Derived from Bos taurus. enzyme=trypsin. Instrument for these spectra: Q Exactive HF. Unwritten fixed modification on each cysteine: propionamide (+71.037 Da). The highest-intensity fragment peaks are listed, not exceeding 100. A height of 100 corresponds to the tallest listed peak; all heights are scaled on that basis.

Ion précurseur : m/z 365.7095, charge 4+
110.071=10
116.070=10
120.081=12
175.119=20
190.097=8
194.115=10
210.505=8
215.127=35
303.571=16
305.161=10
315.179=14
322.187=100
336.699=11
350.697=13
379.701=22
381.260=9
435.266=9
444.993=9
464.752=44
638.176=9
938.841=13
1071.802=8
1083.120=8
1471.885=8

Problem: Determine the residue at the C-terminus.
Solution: Arginine, R.

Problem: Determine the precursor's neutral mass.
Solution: In daltons, 1458.809, from (m/z − 1.00728) × 4.

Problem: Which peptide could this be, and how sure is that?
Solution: IGHALHALDPIFR
Assignment confidence: 0.99

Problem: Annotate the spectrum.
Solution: 110.07 [Imm-H], 120.08 [Imm-F], 175.12 [y1], 305.16 [y2-NH3], 315.18 [b6^2], 322.19 [y2], 350.70 [b7^2], 435.27 [y3], 464.75 [b9^2]

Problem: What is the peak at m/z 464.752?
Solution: The annotation at m/z 464.752 is b9^2, which stands for the first 9 residues (IGHALHALD), charge 2+.